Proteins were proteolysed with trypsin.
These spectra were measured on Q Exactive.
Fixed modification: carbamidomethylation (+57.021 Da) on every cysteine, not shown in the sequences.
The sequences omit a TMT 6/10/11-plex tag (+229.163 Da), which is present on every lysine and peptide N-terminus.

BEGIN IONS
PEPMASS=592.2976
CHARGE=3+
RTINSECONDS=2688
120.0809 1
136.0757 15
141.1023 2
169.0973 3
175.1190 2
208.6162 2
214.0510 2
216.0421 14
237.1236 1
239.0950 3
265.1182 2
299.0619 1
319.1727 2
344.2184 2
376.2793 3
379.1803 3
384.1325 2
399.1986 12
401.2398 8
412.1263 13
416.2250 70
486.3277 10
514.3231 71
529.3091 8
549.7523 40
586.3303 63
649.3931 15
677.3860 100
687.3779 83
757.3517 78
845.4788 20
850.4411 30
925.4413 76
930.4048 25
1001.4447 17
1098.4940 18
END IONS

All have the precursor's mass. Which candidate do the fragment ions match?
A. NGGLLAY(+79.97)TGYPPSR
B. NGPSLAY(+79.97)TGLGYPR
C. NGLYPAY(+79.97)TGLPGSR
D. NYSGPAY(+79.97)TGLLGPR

Choose C, NGLYPAY(+79.97)TGLPGSR. Number of matched b and y ions: 3 for A, 3 for B, 14 for C and 2 for D.

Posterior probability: 95%
Close rivals: NGLY(+79.97)PAYTGLPGSR (prob. 5%)
Peak identities under the best match: 677.3860 = b4 | 687.3779 = y7 | 514.3231 = b3 | 416.2250 = y4 | 586.3303 = y6 | 549.7523 = y10²⁺ | 930.4048 = y8 | 845.4788 = b6 | 1098.4940 = y10 | 1001.4447 = y9 | 136.0757 = immonium Y | 216.0421 = immonium Y(ph) | 412.1263 = internal PAY(+79.97) | 399.1986 = y4-NH3 | 486.3277 = a3 | 529.3091 = y5 | 169.0973 = internal PA | 319.1727 = y3 | 141.1023 = internal PA-CO | 175.1190 = y1 | 208.6162 = y4²⁺